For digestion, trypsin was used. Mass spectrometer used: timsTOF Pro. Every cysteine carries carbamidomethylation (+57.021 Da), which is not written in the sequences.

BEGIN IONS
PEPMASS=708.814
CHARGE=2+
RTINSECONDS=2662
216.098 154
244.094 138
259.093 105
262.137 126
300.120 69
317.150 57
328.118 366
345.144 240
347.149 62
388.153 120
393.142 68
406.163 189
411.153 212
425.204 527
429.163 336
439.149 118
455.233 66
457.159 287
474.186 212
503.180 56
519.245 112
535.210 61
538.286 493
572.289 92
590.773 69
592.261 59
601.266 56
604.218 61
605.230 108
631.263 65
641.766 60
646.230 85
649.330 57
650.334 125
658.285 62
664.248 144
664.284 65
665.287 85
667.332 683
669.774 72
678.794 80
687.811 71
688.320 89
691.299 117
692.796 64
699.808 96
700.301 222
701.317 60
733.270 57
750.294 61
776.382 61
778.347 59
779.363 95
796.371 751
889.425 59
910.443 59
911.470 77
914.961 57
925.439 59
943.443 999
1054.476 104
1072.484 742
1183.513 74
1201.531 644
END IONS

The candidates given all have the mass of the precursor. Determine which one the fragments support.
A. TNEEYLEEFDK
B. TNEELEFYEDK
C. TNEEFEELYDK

Final answer: C, TNEEFEELYDK.

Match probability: 99%
Ion assignments: y2 = 262.137 | y3 = 425.204 | y4 = 538.286 | y5 = 667.332 | y6 = 796.371 | y7 = 943.443 | y8 = 1072.484 | y9 = 1201.531 | y9²⁺ = 601.266 | y10²⁺ = 658.285 | b2 = 216.098 | b3 = 345.144 | b4 = 474.186 | b6 = 750.294 | y5-H2O = 649.330 | y7-H2O = 925.439 | y8-H2O = 1054.476 | y9-H2O = 1183.513 | y9-H2O²⁺ = 592.261 | b3-NH3 = 328.118 | b4-NH3 = 457.159 | b5-NH3 = 604.218 | b6-NH3 = 733.270 | a3 = 317.150 | precursor-H2O²⁺ = 699.808 | precursor-NH3²⁺ = 700.301 | internal-NE = 244.094 | internal-EE = 259.093 | internal-EEF-H2O = 388.153 | internal-EEF = 406.163 | internal-FEEL = 519.245